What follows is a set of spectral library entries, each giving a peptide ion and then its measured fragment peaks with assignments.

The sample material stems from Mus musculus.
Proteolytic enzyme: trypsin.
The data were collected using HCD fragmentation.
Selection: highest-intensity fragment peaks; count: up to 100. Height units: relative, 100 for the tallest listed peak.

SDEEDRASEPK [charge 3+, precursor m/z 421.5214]
147.113 36 y1
155.104 9
157.061 46
158.964 4
159.113 19
165.102 9
175.071 35 a2
175.119 28
178.230 13
186.123 3
187.108 3 y3^2+
203.066 21 b2
217.082 4
219.148 4
226.119 3
226.155 28 y2-H2O
227.103 4
232.140 7
234.124 4
239.150 15
244.166 100 y2
247.144 4
252.109 3
256.177 4
274.140 4
275.125 8
285.136 4
293.669 4
305.183 3
315.203 12
325.880 9
339.678 4
340.169 5
341.858 3
344.193 8 y6^2+
355.198 4 y3-H2O
365.193 3
378.881 4
381.967 8
386.217 3
388.196 3
389.202 14
391.670 3
396.187 3
399.236 4
400.188 3
401.706 14 y7^2+
403.187 15
403.716 4
403.852 11
404.231 8
404.699 4
405.193 3
412.194 16
412.741 7
413.189 5
413.214 3
415.208 3
415.543 4
431.241 9
439.845 12
444.220 10 internal-RASE
445.241 3
454.252 9
457.223 3 y8-H2O^2+
460.243 3 y4
466.227 14 y8^2+
470.316 4
512.283 13
512.740 4
521.744 22 y9-H2O^2+
530.749 58 y9^2+
547.275 8
559.248 10
568.300 11
575.268 4
582.313 12
583.284 4
586.332 25
588.263 52 y10^2+
665.303 11
668.383 4
669.369 11 y6-H2O
679.332 3
688.289 21
696.358 4
715.333 3
761.369 11
762.358 4
789.339 14
799.321 17
803.396 4
804.383 3
817.332 50
819.416 7
820.362 4
821.404 19
904.367 8
914.354 8
932.359 35
Confidence in the match: near certain

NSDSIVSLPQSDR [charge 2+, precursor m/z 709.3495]
147.113 6
157.060 3
173.128 2 internal-SI-CO
174.087 9 a2
175.119 14 y1
178.220 2
178.229 9
184.071 3 b2-H2O
185.055 4 b2-NH3
201.123 5 internal-SI
202.082 25 b2
203.066 3 internal-SD
226.118 4 internal-PQ
227.175 4
228.133 6
246.146 5
251.051 2
258.145 3
264.047 3
290.098 2 internal-SDS
297.155 3
298.139 4
299.098 3 b3-H2O
300.082 2 b3-NH3
315.166 4
316.114 2
317.109 11 b3
332.109 4
333.068 11
351.079 11
365.157 9
368.119 2
369.103 5
377.177 3 y3
385.170 7
386.131 29 b4-H2O
387.115 4 b4-NH3
389.129 3
393.151 33
401.130 2
404.141 20 b4
416.158 3
418.158 14
419.141 9
419.227 3
436.168 14
446.152 37
454.192 4
464.164 36
464.224 24
471.219 8
480.210 2
481.205 5
482.188 6
489.232 7 a5
492.220 21
499.215 18 b5-H2O
505.236 3 y4
514.218 6
517.226 6 b5
531.241 4
532.226 5
549.252 17
559.236 10
566.293 3
568.237 5
569.219 2
577.245 12
585.262 4 y5-NH3
586.249 3
599.270 2 b6-NH3
599.812 5 y11-H2O^2+
602.289 72 y5
616.296 4 b6
661.760 2
667.341 5
679.165 2
681.318 3
691.162 3
691.303 4
715.373 20 y6
719.386 2
726.048 4
745.397 3
781.361 2
802.405 88 y7
837.429 2
884.459 4
901.473 100 y8
909.445 5
927.457 73
976.411 4
989.488 2
1014.557 19 y9
1026.533 6
1069.390 3
1091.544 6
1101.589 21 y10
1190.533 9
1216.619 20 y11
Confidence in the match: near certain

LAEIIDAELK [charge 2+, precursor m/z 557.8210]
84.045 7 immonium E-H2O
84.081 11 immonium K-NH3
86.097 100 immonium L/I
87.056 2
88.040 1 immonium D
94.174 1
101.071 2
102.055 9 immonium E
104.053 2
110.072 5
115.087 2
120.081 21
129.066 2
129.102 18 y1-H2O
130.050 7
130.087 10 y1-NH3
132.102 2
136.076 9
141.741 1
147.076 8
147.113 13 y1
152.285 1
155.081 1
157.133 55 a2
159.092 2
166.085 1
169.133 5
173.092 2 internal-AE-CO
173.129 5
175.119 7
183.113 1
185.092 6
185.128 58 b2
187.071 2 internal-DA
187.144 1
197.128 9
199.180 6 internal-II-CO
201.087 8 internal-AE
201.123 5 internal-ID-CO
207.150 26
207.163 9
212.103 2
213.160 2
215.139 9 internal-EI-CO
224.103 2
225.124 1 internal-EI-H2O
226.118 1
227.175 7 internal-II
228.134 2
229.118 5 internal-ID
231.099 1
243.134 8 internal-EI
244.093 1
248.124 5
260.196 15 y2
263.105 1
286.176 5 a3
290.150 1
295.140 2
298.176 2
300.155 2 internal-IDA
303.293 13
312.898 1
314.171 35 b3
316.114 7 internal-DAE
356.218 5 internal-EII
363.199 3
371.228 2 y3-H2O
380.229 2
389.239 5 y3
395.193 1
398.240 1
399.259 2 a4
404.171 2
408.223 2
427.256 4 b4
429.197 8 internal-IDAE
453.233 2
460.277 15 y4
476.282 7
493.305 3
501.955 2
514.286 1
540.292 1
542.282 6
575.304 21 y5
575.351 11
671.325 3
688.381 39 y6
688.438 12
720.400 2
742.362 3
775.218 1
801.463 22
840.496 1
888.552 5
912.504 3 y8-H2O
930.514 25 y8
999.418 1
1001.551 15 y9
Confidence in the match: near certain

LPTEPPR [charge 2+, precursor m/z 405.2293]
147.113 2
159.113 7
171.113 9 internal-PT-CO
175.119 6 y1
181.097 4 internal-PT-H2O
183.149 11 a2
185.092 1
185.116 3
187.108 4
199.108 11 internal-PT
203.103 3 internal-TE-CO
207.113 2
211.144 7 b2
213.087 3 internal-TE-H2O
216.134 1
231.098 2 internal-TE
234.145 2
255.145 1 y2-NH3
272.172 2 y2
291.156 2 y5-H2O^2+
294.181 1 b3-H2O
305.153 1
310.140 8 internal-PTE-H2O
312.192 1 b3
321.177 1
328.150 5 internal-PTE
339.682 6 y6-H2O^2+
348.687 100 y6^2+
351.214 3 y3-H2O
352.198 6 y3-NH3
361.695 3
369.225 69 y3
396.225 1 prec-H2O^2+
418.230 6
441.235 1 b4
457.240 1
475.251 12
480.257 3 y4-H2O
498.267 29 y4
555.288 2
581.305 4 y5-H2O
599.315 82 y5
609.299 12
622.320 12
678.357 2 y6-H2O
679.352 1
691.341 1
696.367 34 y6
709.351 16
Confidence in the match: near certain